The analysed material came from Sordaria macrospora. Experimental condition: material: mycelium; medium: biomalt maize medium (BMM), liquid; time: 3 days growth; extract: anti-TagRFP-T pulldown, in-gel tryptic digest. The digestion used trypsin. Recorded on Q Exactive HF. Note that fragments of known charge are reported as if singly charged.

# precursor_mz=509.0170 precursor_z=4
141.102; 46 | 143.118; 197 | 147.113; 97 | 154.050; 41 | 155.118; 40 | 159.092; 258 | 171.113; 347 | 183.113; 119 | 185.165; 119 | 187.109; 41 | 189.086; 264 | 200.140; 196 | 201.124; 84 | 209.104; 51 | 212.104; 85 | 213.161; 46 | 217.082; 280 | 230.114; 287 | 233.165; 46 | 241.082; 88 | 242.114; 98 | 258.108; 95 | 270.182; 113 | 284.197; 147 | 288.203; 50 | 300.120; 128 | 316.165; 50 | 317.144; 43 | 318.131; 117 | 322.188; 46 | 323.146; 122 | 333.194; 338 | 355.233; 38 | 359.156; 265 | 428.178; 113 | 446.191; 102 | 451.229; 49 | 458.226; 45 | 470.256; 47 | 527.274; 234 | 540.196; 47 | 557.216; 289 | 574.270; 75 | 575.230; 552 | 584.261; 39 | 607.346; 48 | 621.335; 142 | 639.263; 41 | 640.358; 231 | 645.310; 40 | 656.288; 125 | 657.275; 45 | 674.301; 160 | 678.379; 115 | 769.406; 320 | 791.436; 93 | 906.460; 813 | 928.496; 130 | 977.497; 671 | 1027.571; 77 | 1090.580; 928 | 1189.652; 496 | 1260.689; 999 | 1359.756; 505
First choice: SETQEVVAVLAHELGHWK
How sure: almost certain
Calculated mass: 2032.0378 Da
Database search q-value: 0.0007
Neutral mass: 2032.039 Da
Fragment annotation: 147.113 (y1), 333.194 (y2), 470.256 (y3), 527.274 (y4), 640.358 (y5), 769.406 (y6), 906.460 (y7), 977.497 (y8), 1090.580 (y9), 1189.652 (y10), 1260.689 (y11), 1359.756 (y12), 217.082 (b2), 318.131 (b3), 446.191 (b4), 575.230 (b5), 674.301 (b6), 316.165 (y2-NH3), 300.120 (b3-H2O), 428.178 (b4-H2O), 557.216 (b5-H2O), 656.288 (b6-H2O), 657.275 (b6-NH3), 189.086 (a2), 143.118 (int. VA-CO), 171.113 (int. VA), 185.165 (int. VL-CO), 209.104 (int. AH), 212.104 (int. TQ-H2O), 213.161 (int. VL), 230.114 (int. TQ), 258.108 (int. QE), 270.182 (int. VVA), 284.197 (int. AVL), 322.188 (int. LAH), 355.233 (int. AVLA), 359.156 (int. ETQ), 451.229 (int. LAHE), 458.226 (int. TQEV), 159.092 (immonium W)